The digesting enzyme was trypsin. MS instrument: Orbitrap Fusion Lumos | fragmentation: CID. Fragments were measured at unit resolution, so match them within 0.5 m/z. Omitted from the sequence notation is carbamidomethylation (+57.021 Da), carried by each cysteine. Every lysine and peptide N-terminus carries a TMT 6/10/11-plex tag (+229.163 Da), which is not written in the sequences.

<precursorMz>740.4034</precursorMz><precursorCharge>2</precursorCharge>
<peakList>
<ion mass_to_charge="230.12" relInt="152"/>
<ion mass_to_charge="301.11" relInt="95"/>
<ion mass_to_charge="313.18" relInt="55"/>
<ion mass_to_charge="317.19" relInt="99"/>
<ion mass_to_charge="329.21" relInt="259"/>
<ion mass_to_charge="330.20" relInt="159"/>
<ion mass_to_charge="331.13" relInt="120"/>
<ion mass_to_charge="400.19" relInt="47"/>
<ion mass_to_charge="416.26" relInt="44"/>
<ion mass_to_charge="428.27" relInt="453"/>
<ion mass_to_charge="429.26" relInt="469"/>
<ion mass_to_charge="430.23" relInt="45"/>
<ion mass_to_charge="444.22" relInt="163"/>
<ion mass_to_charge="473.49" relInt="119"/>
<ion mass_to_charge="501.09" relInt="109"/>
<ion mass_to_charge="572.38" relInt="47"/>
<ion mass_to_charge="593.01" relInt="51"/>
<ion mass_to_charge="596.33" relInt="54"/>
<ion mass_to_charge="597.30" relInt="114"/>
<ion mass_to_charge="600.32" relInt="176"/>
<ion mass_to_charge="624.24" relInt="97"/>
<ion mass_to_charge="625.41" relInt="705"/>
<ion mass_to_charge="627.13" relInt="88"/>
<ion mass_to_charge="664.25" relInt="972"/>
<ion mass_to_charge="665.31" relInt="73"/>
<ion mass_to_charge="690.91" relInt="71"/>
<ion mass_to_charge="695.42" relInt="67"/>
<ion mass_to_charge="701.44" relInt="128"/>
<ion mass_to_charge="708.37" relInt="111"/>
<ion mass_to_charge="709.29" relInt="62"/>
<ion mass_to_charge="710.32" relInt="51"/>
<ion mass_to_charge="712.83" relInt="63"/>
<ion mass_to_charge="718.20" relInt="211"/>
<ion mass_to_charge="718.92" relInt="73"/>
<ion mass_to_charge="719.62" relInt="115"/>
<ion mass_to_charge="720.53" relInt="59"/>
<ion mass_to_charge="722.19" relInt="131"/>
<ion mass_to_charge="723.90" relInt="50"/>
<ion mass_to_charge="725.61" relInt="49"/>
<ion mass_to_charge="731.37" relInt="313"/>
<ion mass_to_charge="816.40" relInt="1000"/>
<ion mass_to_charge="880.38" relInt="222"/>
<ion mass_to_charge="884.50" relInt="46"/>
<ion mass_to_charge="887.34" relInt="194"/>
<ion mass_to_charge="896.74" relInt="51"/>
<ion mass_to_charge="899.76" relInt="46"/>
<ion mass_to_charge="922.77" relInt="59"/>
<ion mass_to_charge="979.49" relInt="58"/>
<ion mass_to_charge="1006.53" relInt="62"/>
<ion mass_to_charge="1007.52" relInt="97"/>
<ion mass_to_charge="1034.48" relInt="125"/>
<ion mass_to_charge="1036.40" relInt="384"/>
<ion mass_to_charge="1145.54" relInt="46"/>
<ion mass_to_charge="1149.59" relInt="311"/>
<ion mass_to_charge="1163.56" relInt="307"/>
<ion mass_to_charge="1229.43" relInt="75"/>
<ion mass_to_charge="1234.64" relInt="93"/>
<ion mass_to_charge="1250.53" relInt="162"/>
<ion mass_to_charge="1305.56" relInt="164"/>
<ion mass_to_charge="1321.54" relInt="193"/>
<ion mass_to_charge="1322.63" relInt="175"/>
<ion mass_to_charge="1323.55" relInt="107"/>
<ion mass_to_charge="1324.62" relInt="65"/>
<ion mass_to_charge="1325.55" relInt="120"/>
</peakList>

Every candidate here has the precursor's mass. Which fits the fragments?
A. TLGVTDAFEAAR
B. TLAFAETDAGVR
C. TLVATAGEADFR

The answer is A, TLGVTDAFEAAR.

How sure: 0.99
Fragment matches: 317.19 [y3]; 664.25 [y6]; 880.38 [y8]; 979.49 [y9]; 1036.40 [y10]; 1149.59 [y11]; 331.13 [b1]; 444.22 [b2]; 600.32 [b4]; 701.44 [b5]; 816.40 [b6]; 887.34 [b7]; 1034.48 [b8]; 1163.56 [b9]; 1234.64 [b10]; 1305.56 [b11]; 1145.54 [b9-H2O]; 416.26 [a2]; 572.38 [a4]; 1006.53 [a8]; 731.37 [precursor-H2O²⁺]; 665.31 [y6 iso1]